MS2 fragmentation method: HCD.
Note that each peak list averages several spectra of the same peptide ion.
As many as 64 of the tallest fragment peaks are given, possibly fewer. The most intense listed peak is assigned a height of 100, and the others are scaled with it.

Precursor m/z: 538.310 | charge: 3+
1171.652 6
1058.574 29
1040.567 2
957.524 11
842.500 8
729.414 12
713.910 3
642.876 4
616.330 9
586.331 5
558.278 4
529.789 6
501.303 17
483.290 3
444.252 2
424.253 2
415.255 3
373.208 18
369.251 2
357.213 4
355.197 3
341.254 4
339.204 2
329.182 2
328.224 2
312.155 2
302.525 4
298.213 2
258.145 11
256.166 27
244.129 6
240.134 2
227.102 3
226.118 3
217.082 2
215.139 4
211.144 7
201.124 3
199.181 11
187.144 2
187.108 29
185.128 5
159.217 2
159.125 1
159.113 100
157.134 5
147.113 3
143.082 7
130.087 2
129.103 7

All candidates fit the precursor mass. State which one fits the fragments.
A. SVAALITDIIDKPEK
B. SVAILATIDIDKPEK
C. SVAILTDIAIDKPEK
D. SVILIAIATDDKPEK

Pick A, SVAALITDIIDKPEK.

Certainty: confident, 99%
Assigned peaks: y1-H2O (129.103) | y1-NH3 (130.087) | int AA (143.082) | y1 (147.113) | int AL-CO (157.134) | a2 (159.113) | int AL (185.128) | b2 (187.108) | int IT-CO (187.144) | int IT (215.139) | int TD (217.082) | int PE (227.102) | b3-H2O (240.134) | int DK (244.129) | int AAL (256.166) | b3 (258.145) | int ALI (298.213) | int LIT (328.224) | b4 (329.182) | y3-H2O (355.197) | int IDK (357.213) | int AALI (369.251) | y3 (373.208) | b5-H2O (424.253) | y4-H2O (483.290) | y4 (501.303) | y9^2 (529.789) | y10^2 (586.331) | y5 (616.330) | y11^2 (642.876) | y13^2 (713.910) | y6 (729.414) | y7 (842.500) | y8 (957.524) | y9-H2O (1040.567) | y9 (1058.574) | y10 (1171.652)